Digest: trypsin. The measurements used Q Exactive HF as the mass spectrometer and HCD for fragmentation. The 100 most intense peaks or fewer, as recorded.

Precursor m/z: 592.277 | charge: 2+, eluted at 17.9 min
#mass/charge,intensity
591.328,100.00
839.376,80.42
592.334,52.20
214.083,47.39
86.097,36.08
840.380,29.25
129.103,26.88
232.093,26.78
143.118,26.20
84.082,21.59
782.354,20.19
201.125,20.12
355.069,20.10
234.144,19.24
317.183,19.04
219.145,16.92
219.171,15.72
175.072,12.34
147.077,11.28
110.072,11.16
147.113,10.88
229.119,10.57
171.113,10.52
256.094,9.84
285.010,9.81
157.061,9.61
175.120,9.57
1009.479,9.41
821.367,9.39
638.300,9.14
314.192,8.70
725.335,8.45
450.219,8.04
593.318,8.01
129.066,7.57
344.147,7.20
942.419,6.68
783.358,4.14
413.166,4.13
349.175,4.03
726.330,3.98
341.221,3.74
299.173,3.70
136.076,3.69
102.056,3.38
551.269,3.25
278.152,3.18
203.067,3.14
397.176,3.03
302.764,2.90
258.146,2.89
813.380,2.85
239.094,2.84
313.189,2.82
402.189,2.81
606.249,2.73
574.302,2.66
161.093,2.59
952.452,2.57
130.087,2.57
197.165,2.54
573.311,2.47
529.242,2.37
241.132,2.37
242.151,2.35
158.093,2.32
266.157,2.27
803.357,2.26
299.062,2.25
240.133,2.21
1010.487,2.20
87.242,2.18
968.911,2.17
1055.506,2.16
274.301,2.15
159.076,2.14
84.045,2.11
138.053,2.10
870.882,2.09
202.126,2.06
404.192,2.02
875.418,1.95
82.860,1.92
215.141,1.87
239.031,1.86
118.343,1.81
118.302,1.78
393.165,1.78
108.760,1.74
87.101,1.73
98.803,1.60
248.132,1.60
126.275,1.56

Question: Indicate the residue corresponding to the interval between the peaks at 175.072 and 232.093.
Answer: Gap of 57.021 observed, consistent with residue mass 57.021 for glycine (G).

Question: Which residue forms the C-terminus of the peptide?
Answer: K (lysine).

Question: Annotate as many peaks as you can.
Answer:
| m/z | ion |
|---|---|
| 84.082 | immonium K-NH3 |
| 86.097 | immonium L/I |
| 87.101 | immonium L/I 13C |
| 129.103 | y1-H2O |
| 130.087 | y1-NH3 |
| 143.118 | int GL-CO |
| 147.077 | a2 |
| 147.113 | y1 |
| 157.061 | b2-H2O |
| 171.113 | int GL |
| 175.072 | b2 |
| 203.067 | int DS |
| 214.083 | b3-H2O |
| 232.093 | b3 |
| 234.144 | y2 |
| 240.133 | int SGL-H2O |
| 258.146 | int SGL |
| 349.175 | y3 |
| 450.219 | y4 |
| 551.269 | y5 |
| 638.300 | y6 |
| 725.335 | y7 |
| 782.354 | y8 |
| 783.358 | y8 13C |
| 821.367 | y9-H2O |
| 839.376 | y9 |
| 840.380 | y9 13C |
| 952.452 | y10 |
| 1009.479 | y11 |
| 1010.487 | y11 13C |

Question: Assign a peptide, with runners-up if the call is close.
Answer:
1. SSGLGGSSTTDSK: very strong, 99%

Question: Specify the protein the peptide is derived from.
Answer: Thin, isoform C (tn, B7YZK8), residues 1096 to 1108.

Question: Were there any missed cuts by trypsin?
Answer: It has none.

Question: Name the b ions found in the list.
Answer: b2 and b3.

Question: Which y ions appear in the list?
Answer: y1, y2, y3, y4, y5, y6, y7, y8, y9, y10 and y11.